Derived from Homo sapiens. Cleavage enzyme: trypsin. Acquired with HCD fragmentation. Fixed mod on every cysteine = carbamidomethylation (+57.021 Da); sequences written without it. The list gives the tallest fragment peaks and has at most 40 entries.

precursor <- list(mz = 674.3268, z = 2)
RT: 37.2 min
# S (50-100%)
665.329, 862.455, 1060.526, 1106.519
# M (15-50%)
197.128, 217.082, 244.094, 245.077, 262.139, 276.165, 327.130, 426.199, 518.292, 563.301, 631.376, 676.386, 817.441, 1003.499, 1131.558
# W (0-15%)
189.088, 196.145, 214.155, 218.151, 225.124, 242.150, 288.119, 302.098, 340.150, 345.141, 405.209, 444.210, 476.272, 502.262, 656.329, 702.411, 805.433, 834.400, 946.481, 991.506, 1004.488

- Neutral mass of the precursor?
  The value is 1346.639 Da, the product of (m/z − 1.00728) and 2.

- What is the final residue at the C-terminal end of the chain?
  Arginine (R)

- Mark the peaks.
  276.165 = y2 +TR | 405.209 = y3 +Q[+0.9840] | 518.292 = y4 +L | 631.376 = y5 +I | 702.411 = y6 +A | 817.441 = y7 +D | 946.481 = y8 +E | 1003.499 = y9 +G | 502.262 = y9++ | 1060.526 = y10 +G | 1131.558 = y11 +A | 217.082 = b2 +TD | 288.119 = b3 +A | 345.141 = b4 +G | 327.130 = b4-H2O | 189.088 = a2 | 244.094 = internal DAG | 245.077 = internal ED | 302.098 = internal GED

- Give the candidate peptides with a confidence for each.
  TDAGGEDAILQ[+0.9840]TR [0.99]

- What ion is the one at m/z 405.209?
  m/z 405.209 corresponds to y3, i.e. the last 3 residues (QTR), charge 1+.

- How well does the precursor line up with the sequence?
  That is an error of +5.7 ppm, since the calculated m/z is 674.3230.

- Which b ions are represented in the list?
  b2, b3 and b4.